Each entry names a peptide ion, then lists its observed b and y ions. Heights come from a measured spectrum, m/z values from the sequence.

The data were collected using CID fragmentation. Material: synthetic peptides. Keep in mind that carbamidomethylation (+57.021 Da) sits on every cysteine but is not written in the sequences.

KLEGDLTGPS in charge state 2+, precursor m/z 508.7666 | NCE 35
-----
203.1026 (517) <y_2>
242.1863 (300) <b_2>
260.1241 (467) <y_3>
361.1718 (333) <y_4>
371.2289 (283) <b_3>
407.7189 (17) <b_8^2>
428.2504 (50) <b_4>
456.2453 (217) <b_9^2>
474.2558 (283) <y_5>
543.2773 (317) <b_5>
589.2828 (33) <y_6>
646.3043 (300) <y_7>
656.3614 (467) <b_6>
757.4091 (1000) <b_7>
775.3469 (217) <y_8>
814.4305 (850) <b_8>
-----

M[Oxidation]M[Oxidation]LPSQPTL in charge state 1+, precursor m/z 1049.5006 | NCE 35
-----
295.0781 (30) <b_2>
330.2024 (30) <y_3>
408.1621 (230) <b_3>
458.2609 (30) <y_4>
505.2149 (20) <b_4>
545.2930 (10) <y_5>
592.2469 (100) <b_5>
642.3457 (810) <y_6>
720.3055 (1000) <b_6>
755.4298 (270) <y_7>
817.3583 (30) <b_7>
918.4059 (160) <b_8>
-----

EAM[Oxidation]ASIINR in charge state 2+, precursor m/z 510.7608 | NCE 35
-----
175.1190 (80) <y_1>
201.0870 (20) <b_2>
289.1619 (450) <y_2>
301.6847 (10) <y_5^2>
337.2032 (10) <y_6^2>
348.1224 (50) <b_3>
402.2459 (1000) <y_3>
410.7209 (250) <y_7^2>
419.1595 (50) <b_4>
446.2395 (40) <y_8^2>
515.3300 (220) <y_4>
602.3621 (580) <y_5>
619.2756 (30) <b_6>
673.3992 (300) <y_6>
732.3597 (30) <b_7>
820.4346 (40) <y_7>
846.4026 (20) <b_8>
-----

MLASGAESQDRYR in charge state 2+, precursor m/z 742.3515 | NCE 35
-----
245.1318 (70) <b_2>
316.1689 (90) <b_3>
338.1823 (320) <y_2>
403.2010 (20) <b_4>
412.7041 (140) <y_6^2>
460.2224 (50) <b_5>
477.2254 (120) <y_7^2>
494.2834 (1000) <y_3>
512.7440 (10) <y_8^2>
531.2595 (80) <b_6>
541.2547 (70) <y_9^2>
584.7707 (130) <y_10^2>
609.3104 (20) <y_4>
620.2892 (210) <y_11^2>
655.2957 (40) <b_12^2>
660.3021 (130) <b_7>
676.8313 (60) <y_12^2>
747.3342 (20) <b_8>
824.4009 (190) <y_6>
875.3928 (20) <b_9>
953.4435 (20) <y_7>
990.4197 (370) <b_10>
1081.5021 (20) <y_9>
1146.5208 (90) <b_11>
1168.5342 (10) <y_10>
1239.5713 (10) <y_11>
1309.5841 (80) <b_12>
-----

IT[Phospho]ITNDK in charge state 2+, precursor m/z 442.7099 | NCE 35
-----
147.1128 (70) <y_1>
262.1397 (70) <y_2>
295.1053 (310) <b_2>
376.1827 (140) <y_3>
386.1678 (50) <y_6^2>
408.1894 (30) <b_3>
477.2303 (670) <y_4>
509.2371 (20) <b_4>
590.3144 (1000) <y_5>
623.2800 (20) <b_5>
738.3069 (40) <b_6>
771.3284 (360) <y_6>
-----

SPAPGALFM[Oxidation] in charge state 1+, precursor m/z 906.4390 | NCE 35
-----
313.1216 (20) <y_2>
410.2034 (30) <b_5>
426.2057 (30) <y_3>
481.2405 (50) <b_6>
497.2428 (10) <y_4>
594.3246 (160) <b_7>
651.3171 (1000) <y_6>
722.3542 (260) <y_7>
741.3930 (290) <b_8>
819.4069 (10) <y_8>
-----

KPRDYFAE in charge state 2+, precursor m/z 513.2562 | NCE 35
-----
148.0604 (40) <y_1>
219.0975 (150) <y_2>
226.1550 (110) <b_2>
366.1660 (50) <y_3>
382.2561 (70) <b_3>
400.6823 (30) <y_6^2>
404.2110 (200) <b_6^2>
439.7296 (1000) <b_7^2>
449.2087 (80) <y_7^2>
497.2831 (180) <b_4>
529.2293 (50) <y_4>
644.2562 (20) <y_5>
660.3464 (60) <b_5>
800.3574 (40) <y_6>
807.4148 (190) <b_6>
878.4519 (190) <b_7>
897.4101 (260) <y_7>
-----

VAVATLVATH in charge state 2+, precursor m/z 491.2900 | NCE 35
-----
156.0768 (40) <y_1>
171.1128 (340) <b_2>
257.1244 (160) <y_2>
270.1812 (340) <b_3>
328.1616 (440) <y_3>
341.2183 (280) <b_4>
356.7030 (10) <y_7^2>
406.2372 (310) <y_8^2>
427.2299 (760) <y_4>
441.7558 (60) <y_9^2>
442.2660 (320) <b_5>
540.3140 (440) <y_5>
555.3501 (440) <b_6>
641.3617 (810) <y_6>
654.4185 (270) <b_7>
712.3988 (1000) <y_7>
725.4556 (140) <b_8>
811.4672 (1000) <y_8>
826.5033 (30) <b_9>
882.5043 (90) <y_9>
-----